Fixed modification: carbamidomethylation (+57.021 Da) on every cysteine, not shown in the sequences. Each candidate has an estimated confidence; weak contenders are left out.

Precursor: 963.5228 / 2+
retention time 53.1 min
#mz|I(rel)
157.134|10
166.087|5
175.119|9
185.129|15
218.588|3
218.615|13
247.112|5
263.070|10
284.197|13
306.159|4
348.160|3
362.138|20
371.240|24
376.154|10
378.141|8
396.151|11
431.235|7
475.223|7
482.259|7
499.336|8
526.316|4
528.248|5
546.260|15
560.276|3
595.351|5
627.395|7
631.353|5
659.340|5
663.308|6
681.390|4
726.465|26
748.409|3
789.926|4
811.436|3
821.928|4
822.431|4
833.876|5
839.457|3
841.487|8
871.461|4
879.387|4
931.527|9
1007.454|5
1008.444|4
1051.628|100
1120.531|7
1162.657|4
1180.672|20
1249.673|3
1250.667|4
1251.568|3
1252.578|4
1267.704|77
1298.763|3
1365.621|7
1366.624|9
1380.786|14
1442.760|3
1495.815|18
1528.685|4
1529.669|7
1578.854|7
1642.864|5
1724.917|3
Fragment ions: 175.119 [y1 +R], 371.240 [y3 +PV], 499.336 [y4 +K], 627.395 [y5 +Q], 726.465 [y6 +V], 841.487 [y7 +D], 1051.628 [y9 +PL], 526.316 [y9^2], 1180.672 [y10 +E], 1267.704 [y11 +S], 1380.786 [y12 +I], 1495.815 [y13 +D], 748.409 [y13^2], 1642.864 [y14 +M(ox)], 821.928 [y14^2], 871.461 [y15^2 +V], 185.129 [b2 +AL], 284.197 [b3 +V], 431.235 [b4 +M(ox)], 546.260 [b5 +D], 659.340 [b6 +I], 1162.657 [y10-18], 1250.667 [y11-17], 1578.854 [y14-64], 789.926 [y14-64^2], 482.259 [b5-64], 528.248 [b5-18], 157.134 [a2], 631.353 [a6], 931.527 [parent-64^2], 247.112 [int VM(ox)], 263.070 [int M(ox)D], 362.138 [int VM(ox)D], 376.154 [int M(ox)DI], 475.223 [int LVM(ox)D], 681.390 [int PLDVQK], 822.431 [y14^2 isotope]
What it could be:
  ALVM(ox)DISEPLDVQKPVR (0.99)
Modifications: oxidation on M4; Matched intensity: 78%; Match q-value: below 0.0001; Observed mass: 1925.031 Da; Stretches of unproven order: A1-L2, P9-L10, P15-V16

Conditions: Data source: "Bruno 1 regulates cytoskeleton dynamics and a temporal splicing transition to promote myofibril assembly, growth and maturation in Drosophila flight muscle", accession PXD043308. The sample comes from Drosophila melanogaster. Sample details: material: flight muscle. Enzymatic digestion was performed using trypsin. Instrument: Q Exactive HF; fragmentation: HCD.